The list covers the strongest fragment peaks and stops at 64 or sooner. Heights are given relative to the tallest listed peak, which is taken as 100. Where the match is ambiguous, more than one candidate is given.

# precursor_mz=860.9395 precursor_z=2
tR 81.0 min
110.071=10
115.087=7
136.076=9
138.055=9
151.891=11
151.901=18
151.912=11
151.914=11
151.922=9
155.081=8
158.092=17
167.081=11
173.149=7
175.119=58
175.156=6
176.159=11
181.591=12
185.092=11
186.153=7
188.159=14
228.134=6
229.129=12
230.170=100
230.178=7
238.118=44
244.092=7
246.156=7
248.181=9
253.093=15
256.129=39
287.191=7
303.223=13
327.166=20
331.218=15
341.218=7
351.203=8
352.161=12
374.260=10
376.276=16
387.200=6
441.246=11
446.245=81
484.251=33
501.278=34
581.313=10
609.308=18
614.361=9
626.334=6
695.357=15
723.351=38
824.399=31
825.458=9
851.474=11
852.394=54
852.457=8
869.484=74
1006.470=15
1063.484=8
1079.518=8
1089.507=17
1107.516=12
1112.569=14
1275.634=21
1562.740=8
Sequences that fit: {"[TMT6plex]-TDYNEPGTIPSAAR": "confident"}
Mods: a TMT 6/10/11-plex tag on the N-terminus
Formula: C71[13C]4H118N19[15N]O26
Matched intensity: 76%
Bond coverage: 10 of 13
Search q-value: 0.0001
Protein: Msx2-interacting protein (SPEN, A0A0B8RT50)
Stretches of unproven order: P6-G7, P10-A12
Labelled peaks:
110.071=10 <none>
115.087=7 <none>
136.076=9 <imm Y>
138.055=9 <none>
151.891=11 <none>
151.901=18 <none>
151.912=11 <none>
151.914=11 <none>
151.922=9 <none>
155.081=8 <int(PG)>
158.092=17 <y1-NH3>
167.081=11 <int(PS-H2O)>
173.149=7 <none>
175.119=58 <y1>
175.156=6 <none>
176.159=11 <none>
181.591=12 <none>
185.092=11 <int(PS)>
186.153=7 <none>
188.159=14 <none>
228.134=6 <none>
229.129=12 <y2-NH3>
230.170=100 <intact tag>
230.178=7 <none>
238.118=44 <int(PGT-H2O)>
244.092=7 <int(NE)>
246.156=7 <y2>
248.181=9 <none>
253.093=15 <none>
256.129=39 <int(PGT)>
287.191=7 <none>
303.223=13 <a1>
327.166=20 <int(PSAA)>
331.218=15 <b1>
341.218=7 <none>
351.203=8 <none>
352.161=12 <none>
374.260=10 <none>
376.276=16 <none>
387.200=6 <y4-NH3>
441.246=11 <none>
446.245=81 <b2>
484.251=33 <y5-NH3>
501.278=34 <y5>
581.313=10 <a3>
609.308=18 <b3>
614.361=9 <y6>
626.334=6 <none>
695.357=15 <a4>
723.351=38 <b4>
824.399=31 <a5>
825.458=9 <none>
851.474=11 <y9-H2O>
852.394=54 <b5>
852.457=8 <y9-NH3>
869.484=74 <y9>
1006.470=15 <b7>
1063.484=8 <none>
1079.518=8 <a8>
1089.507=17 <b8-H2O>
1107.516=12 <b8>
1112.569=14 <y11>
1275.634=21 <y12>
1562.740=8 <none>

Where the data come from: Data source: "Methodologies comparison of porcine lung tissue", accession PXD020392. Organism(s): Sus scrofa domesticus. Conditions of this sample: material: lung tissue; tmt mix: control and hydrogen sulfide inhalation lung samples; fraction: fraction 4. The proteins underwent trypsin digestion. The instrument in this experiment was Orbitrap Fusion Lumos; ions were fragmented by HCD.